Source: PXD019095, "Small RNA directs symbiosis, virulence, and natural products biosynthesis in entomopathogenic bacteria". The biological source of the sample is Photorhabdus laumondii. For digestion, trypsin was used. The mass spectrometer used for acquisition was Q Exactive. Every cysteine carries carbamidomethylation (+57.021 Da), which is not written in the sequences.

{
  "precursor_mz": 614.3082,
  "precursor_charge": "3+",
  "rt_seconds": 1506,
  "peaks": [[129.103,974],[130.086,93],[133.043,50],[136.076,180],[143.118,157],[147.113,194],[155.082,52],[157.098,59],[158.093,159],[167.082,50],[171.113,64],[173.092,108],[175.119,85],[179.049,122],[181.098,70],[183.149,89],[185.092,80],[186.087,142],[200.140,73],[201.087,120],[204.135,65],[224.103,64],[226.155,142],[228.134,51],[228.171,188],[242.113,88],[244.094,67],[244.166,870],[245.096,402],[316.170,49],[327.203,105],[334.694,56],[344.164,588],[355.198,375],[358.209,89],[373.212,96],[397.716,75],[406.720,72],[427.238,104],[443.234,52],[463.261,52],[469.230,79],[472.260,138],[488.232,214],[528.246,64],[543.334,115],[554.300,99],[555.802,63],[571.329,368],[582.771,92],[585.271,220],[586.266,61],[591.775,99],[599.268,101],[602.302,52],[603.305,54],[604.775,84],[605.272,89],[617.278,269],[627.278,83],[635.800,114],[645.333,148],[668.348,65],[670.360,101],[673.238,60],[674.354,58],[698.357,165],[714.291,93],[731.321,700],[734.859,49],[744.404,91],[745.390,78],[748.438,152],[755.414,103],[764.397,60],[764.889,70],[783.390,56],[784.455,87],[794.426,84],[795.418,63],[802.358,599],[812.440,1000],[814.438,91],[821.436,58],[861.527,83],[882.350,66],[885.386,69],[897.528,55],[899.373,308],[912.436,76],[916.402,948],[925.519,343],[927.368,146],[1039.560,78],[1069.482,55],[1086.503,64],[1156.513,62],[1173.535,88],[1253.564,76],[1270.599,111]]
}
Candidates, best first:
1) KVPM[+15.9949]VPSGINANEDEPK (very high, 99%)
Modified residues: oxidation on M4; Bonds covered: 14 of 16; From protein: Inclusion body protein (GPY51_22950, A0A6L9JX69); Residues: 131-147; Organism: Photorhabdus laumondii; Precursor neutral mass: 1839.903 Da
Annotation: 147.113 is y1+, 244.166 is y2+, 373.212 is y3+, 488.232 is y4+, 617.278 is y5+, 731.321 is y6+, 802.358 is y7+, 916.402 is y8+, 1086.503 is y10+, 1173.535 is y11+, 1270.599 is y12+, 635.800 is y12++, 228.171 is b2+, 472.260 is b4+, 571.329 is b5+, 334.694 is b6++, 755.414 is b7+, 812.440 is b8+, 406.720 is b8++, 925.519 is b9+, 463.261 is b9++, 1039.560 is b10+, 555.802 is b11++, 734.859 is b14++, 129.103 is y1-H2O+, 130.086 is y1-NH3+, 226.155 is y2-H2O+, 355.198 is y3-H2O+, 599.268 is y5-H2O+, 714.291 is y6-NH3+, 899.373 is y8-NH3+, 1069.482 is y10-NH3+, 1156.513 is y11-NH3+, 1253.564 is y12-NH3+, 554.300 is b5-NH3+, 748.438 is b8-CH4SO+, 794.426 is b8-H2O+, 397.716 is b8-H2O++, 861.527 is b9-CH4SO+, 543.334 is a5+, 897.528 is a9+, 143.118 is GI-CO internal, 157.098 is PS-CO internal, 158.093 is NA-CO internal, 167.082 is PS-H2O internal, 171.113 is GI internal, 185.092 is PS internal, 186.087 is NA internal, 200.140 is IN-CO internal, 224.103 is PSG-H2O internal, 228.134 is IN internal, 242.113 is PSG internal, 244.094 is NE internal, 245.096 is PM[+15.9949] internal, 344.164 is VPM[+15.9949] internal, 443.234 is VPM[+15.9949]V internal, 528.246 is PM[+15.9949]VPS internal, 585.271 is PM[+15.9949]VPSG internal, 586.266 is PM[+15.9949]VPSG internal 13C, 795.418 is b8-H2O+ 13C